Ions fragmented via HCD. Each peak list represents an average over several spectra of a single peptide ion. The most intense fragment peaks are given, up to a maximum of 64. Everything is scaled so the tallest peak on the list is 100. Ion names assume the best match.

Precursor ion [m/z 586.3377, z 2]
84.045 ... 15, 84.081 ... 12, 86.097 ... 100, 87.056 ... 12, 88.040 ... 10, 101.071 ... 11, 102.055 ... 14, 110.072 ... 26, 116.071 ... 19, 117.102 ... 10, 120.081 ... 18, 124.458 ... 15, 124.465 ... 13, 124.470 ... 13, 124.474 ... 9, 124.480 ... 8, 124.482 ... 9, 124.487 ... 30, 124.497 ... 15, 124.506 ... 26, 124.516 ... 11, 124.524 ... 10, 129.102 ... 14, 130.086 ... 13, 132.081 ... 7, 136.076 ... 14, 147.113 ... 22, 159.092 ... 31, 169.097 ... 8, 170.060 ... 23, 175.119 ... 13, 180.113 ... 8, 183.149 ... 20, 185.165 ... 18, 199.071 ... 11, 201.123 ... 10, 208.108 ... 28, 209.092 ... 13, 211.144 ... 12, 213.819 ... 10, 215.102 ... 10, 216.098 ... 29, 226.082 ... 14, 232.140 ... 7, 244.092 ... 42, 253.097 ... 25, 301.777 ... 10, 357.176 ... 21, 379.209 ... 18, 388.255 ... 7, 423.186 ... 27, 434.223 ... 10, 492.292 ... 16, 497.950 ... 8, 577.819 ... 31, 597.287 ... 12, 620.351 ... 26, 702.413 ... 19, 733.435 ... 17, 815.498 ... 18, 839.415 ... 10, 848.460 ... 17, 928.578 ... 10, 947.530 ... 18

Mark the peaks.
* 147.113 = y1 +K
* 388.255 = y4 +AAV
* 702.413 = y7 +NSL
* 815.498 = y8 +L
* 928.578 = y9 +L
* 244.092 = b2 +NE
* 357.176 = b3 +L
* 129.102 = y1-H2O
* 130.086 = y1-NH3
* 226.082 = b2-H2O
* 87.056 = a1
* 216.098 = a2
* 577.819 = precursor-NH3++
* 84.045 = imm(E-H2O)
* 84.081 = imm(K-NH3)
* 86.097 = imm(L/I)
* 102.055 = imm(E)

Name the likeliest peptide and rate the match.
NELLNSLAAVK (0.99)